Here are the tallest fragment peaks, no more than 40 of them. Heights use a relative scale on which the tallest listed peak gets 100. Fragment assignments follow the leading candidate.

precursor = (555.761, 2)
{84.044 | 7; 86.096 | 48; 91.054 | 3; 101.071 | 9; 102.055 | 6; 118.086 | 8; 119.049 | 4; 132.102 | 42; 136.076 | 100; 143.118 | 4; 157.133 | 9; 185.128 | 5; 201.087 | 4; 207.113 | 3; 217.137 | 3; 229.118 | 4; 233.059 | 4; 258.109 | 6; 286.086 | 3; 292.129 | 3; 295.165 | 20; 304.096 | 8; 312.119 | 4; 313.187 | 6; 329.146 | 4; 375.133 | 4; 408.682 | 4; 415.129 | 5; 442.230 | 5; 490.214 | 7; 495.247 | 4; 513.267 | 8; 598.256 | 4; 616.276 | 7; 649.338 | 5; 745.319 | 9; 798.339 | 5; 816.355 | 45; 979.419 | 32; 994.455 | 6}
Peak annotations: 136.08 (immonium Y); 86.10 (immonium L/I); 816.36 (b(8)); 132.10 (y(1)); 979.42 (b(9)); 295.17 (y(2)); 157.13 (a(2)); 101.07 (immonium Q); 745.32 (b(7)); 304.10 (int(EAC)); 513.27 (b(5)); 616.28 (b(6)); 84.04 (immonium E-H2O); 258.11 (int(QE)); 102.06 (immonium E); 313.19 (b(3)); 442.23 (b(4)); 185.13 (b(2)); 798.34 (y(7)); 233.06 (int(CE)); 375.13 (int(ACEA)); 495.25 (y(4)); 329.15 (int(QEA)); 598.26 (y(5)); 201.09 (int(EA)); 286.09 (int(EAC-H2O))
Ranking:
- ALQEACEAYL | 99%
Modified residues: none; Elemental formula: C48H75N11O17S; Explained intensity: 86%; Cleavages seen: 8 of 9; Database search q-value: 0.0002; From protein: Histone H3.1 (H3C1, P68431); Protein's organism: Homo sapiens; Neutral mass: 1109.507 Da; Residues the ladder does not order: A1-L2

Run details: The analysed material came from Homo sapiens. Note that the peptides were measured with no protease digestion. Mass spectrometer: Orbitrap Fusion. Fragmentation method: HCD.